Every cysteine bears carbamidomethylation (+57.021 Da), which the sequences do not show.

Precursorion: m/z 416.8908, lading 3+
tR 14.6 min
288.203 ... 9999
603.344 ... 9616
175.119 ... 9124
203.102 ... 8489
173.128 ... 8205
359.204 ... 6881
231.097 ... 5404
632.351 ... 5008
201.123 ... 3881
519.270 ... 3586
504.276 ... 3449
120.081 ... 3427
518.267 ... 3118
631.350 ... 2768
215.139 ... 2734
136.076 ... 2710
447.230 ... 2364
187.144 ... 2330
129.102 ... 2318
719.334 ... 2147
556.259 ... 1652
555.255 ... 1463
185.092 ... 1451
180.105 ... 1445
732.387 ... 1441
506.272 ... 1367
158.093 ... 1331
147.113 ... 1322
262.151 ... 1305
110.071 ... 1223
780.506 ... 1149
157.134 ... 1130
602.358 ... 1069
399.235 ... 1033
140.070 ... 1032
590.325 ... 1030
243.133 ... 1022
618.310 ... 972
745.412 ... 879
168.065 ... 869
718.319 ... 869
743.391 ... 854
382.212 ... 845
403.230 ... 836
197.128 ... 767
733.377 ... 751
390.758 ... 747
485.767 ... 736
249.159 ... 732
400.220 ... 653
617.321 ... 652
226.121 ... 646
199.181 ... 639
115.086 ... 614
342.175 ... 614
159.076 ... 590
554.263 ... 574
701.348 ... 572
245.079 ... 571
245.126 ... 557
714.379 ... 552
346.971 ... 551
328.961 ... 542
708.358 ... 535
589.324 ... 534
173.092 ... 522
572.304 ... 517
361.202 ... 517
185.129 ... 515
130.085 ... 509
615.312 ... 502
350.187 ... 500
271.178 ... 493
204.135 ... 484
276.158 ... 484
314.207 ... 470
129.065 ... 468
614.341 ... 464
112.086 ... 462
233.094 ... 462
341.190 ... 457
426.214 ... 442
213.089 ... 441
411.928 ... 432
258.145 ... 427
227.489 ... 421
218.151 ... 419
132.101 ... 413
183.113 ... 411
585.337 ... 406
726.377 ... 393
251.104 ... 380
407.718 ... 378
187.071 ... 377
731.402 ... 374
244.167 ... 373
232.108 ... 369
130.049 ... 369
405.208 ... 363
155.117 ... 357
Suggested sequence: KKLEDEFPSR
Confidence: 0.99
PTMs: none
Elemental formula: C55H89N15O18
Monoisotopic mass: 1247.6510 Da
Error: -0.3 ppm
Organism: Bos taurus
Neutral mass: 1247.651 Da
Order taken from the database: L3-E6
Labelled peaks:
imm R-17: 112.086
imm F: 120.081
b(2)^2: 129.102
y(1)-17: 158.093
y(1): 175.119
y(3)^2: 180.105
y(2)-17: 245.126
y(2): 262.151
y(3)-18: 341.190
y(3)-17: 342.175
y(3): 359.204
y(4): 506.272
b(6): 743.391

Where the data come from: Species sampled: Bos taurus. Experimental condition: strain: Holstein; material: rumen epithelium. Proteins were proteolysed with trypsin. Tandem mass spectra were obtained on Q Exactive HF by means of HCD fragmentation.